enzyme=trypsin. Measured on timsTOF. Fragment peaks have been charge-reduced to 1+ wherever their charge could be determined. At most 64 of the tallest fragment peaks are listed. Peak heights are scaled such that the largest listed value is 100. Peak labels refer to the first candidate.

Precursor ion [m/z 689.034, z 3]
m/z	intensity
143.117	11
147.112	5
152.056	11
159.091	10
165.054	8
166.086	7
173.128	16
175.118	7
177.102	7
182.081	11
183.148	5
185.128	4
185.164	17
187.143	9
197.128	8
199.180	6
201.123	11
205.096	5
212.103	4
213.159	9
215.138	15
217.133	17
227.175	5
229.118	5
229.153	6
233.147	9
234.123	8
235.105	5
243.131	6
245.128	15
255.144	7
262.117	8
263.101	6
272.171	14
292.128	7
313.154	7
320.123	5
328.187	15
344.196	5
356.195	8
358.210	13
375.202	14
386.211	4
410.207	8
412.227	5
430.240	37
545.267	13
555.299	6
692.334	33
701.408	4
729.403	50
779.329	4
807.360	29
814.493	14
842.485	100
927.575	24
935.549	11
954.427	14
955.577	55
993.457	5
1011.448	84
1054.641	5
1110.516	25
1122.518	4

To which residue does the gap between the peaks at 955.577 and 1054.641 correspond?
The spacing of 99.064 matches valine (V), whose residue mass is 99.068.

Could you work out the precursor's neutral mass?
It is 2064.080 Da, since (m/z − 1.00728) × 3 gives that value.

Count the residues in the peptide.
The peptide has 19 residues.

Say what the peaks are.
175.118  y_1
272.171  y_2
430.240  y_4
545.267  y_5
692.334  y_6
807.360  y_7
954.427  y_8
1011.448  y_9
1110.516  y_10
729.403  b_7
842.485  b_8
955.577  b_9
1054.641  b_10
255.144  y_2-NH3
356.195  y_3-NH3
412.227  y_4-H2O
701.408  a_7
814.493  a_8
927.575  a_9
173.128  IS-CO internal
177.102  FG-CO internal
185.128  AL internal
185.164  IV-CO internal
199.180  LI-CO internal
201.123  IS internal
205.096  FG internal
213.159  IV internal
217.133  PF-CO internal
227.175  LI internal
235.105  FD-CO internal
245.128  PF internal
263.101  FD internal
320.123  GFD internal

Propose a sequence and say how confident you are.
RPFGISALIVGFDFDGTPR, 0.99

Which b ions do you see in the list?
b7, b8, b9 and b10.

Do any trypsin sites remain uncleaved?
The peptide contains none.

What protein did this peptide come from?
Proteasome subunit alpha type-7 (Psma7, Q9Z2U0), residues 125 to 143.

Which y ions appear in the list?
y1, y2, y4, y5, y6, y7, y8, y9 and y10.